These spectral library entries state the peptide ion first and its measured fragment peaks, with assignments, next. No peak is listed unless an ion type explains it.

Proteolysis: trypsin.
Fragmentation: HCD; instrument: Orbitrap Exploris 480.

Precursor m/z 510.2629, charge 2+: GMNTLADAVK
161.074 <100.00> (a2)
129.102 <78.00> (y1-H2O)
147.112 <74.98> (y1)
503.279 <53.50> (y5)
717.414 <46.08> (y7)
189.069 <45.18> (b2)
616.362 <45.10> (y6)
831.455 <43.82> (y8)
130.086 <37.09> (y1-NH3)
432.246 <30.71> (y4)
317.218 <25.64> (y3)
814.424 <25.36> (y8-NH3)
813.436 <19.52> (y8-H2O)
Estimated confidence: 99%

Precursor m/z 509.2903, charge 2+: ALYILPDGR
136.075 <100.00> (Y immonium)
557.302 <51.86> (y5)
232.140 <45.92> (y2)
444.216 <43.75> (y4)
157.133 <38.99> (a2)
833.451 <33.35> (y7)
185.128 <32.20> (b2)
175.118 <30.15> (y1)
249.160 <25.61> (int(LY-CO))
670.383 <23.65> (y6)
277.155 <20.26> (int(LY))
348.190 <17.88> (b3)
Estimated confidence: 99%

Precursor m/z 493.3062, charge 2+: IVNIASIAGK
185.164 <100.00> (a2)
129.101 <43.85> (y1-H2O)
773.454 <40.75> (y8)
546.322 <30.22> (y6)
213.159 <26.03> (b2)
275.171 <24.32> (y3)
130.086 <22.20> (y1-NH3)
327.202 <20.37> (b3)
475.282 <19.90> (y5)
147.112 <17.92> (y1)
872.514 <17.77> (y9)
204.133 <11.87> (y2)
388.256 <10.40> (y4)
Estimated confidence: 99%